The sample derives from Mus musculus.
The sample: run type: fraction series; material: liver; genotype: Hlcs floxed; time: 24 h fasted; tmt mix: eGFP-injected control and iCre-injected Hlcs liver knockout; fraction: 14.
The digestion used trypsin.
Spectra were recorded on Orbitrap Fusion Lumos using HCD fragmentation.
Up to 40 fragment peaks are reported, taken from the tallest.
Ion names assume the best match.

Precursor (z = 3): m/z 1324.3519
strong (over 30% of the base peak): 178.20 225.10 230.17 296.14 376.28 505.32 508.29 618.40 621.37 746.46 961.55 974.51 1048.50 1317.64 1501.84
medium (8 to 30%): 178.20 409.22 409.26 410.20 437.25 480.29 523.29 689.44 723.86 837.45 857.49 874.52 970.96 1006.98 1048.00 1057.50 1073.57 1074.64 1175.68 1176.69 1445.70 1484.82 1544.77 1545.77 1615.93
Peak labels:
y1: 376.28
y2: 505.32
y3: 618.40
y4: 689.44
y5: 746.46
y6: 874.52
y7: 961.55
y8: 1074.64
y9: 1175.68
y12: 1501.84
b4: 437.25
b5: 508.29
b6: 621.37
b8: 837.45
b9: 974.51
b10: 1073.57
b12: 1317.64
b14: 1445.70
b15: 1544.77
b19^2: 970.96
y6-NH3: 857.49
y12-NH3: 1484.82
b21-H2O^2: 1048.00
a4: 409.26
a5: 480.29
internal SH: 225.10
internal SHA: 296.14
internal ISHA: 409.22
tag ion: 230.17
b21-H2O^2 M+1: 1048.50
y9 M+1: 1176.69
b15 M+1: 1545.77
Candidates:
1. VISHAISEHVEDAGVHSGDATLMLPTQTISQGAIEK[TMT6plex] (0.99)
Modifications: a TMT 6/10/11-plex tag on K36 | Elemental formula: C168[13C]4H281N46[15N]O58S | Precursor error: +0.8 ppm | Bond coverage: 20 of 35 | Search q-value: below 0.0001 | Source protein: Carbamoyl-phosphate synthase [ammonia], mitochondrial (Cps1, Q8C196) | Taxon: Mus musculus